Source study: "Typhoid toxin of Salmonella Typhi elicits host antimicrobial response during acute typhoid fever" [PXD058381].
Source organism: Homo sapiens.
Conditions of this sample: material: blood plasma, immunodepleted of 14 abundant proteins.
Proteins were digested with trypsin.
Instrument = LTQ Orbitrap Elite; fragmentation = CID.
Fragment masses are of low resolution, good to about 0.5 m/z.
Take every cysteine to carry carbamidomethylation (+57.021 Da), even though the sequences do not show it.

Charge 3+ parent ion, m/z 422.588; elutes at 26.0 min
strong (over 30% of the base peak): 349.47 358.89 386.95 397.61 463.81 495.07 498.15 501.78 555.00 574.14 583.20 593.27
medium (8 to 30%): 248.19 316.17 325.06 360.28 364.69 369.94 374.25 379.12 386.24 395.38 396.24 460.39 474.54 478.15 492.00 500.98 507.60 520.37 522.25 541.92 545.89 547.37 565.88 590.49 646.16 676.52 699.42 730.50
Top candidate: TGLKEFLKTTK
Confidence in the match: very high
PTMs: none
Molecular formula: C58H100N14O17
Bond coverage: 6 of 10
Protein match: Apolipoprotein B-100 (APOB, P04114)
Observed mass: 1264.742 Da
Peaks accounted for: 583.20 = y10^2, 498.15 = y8^2, 349.47 = y3, 676.52 = b6, 590.49 = y5, 460.39 = y4-17, 395.38 = b7^2, 248.19 = y2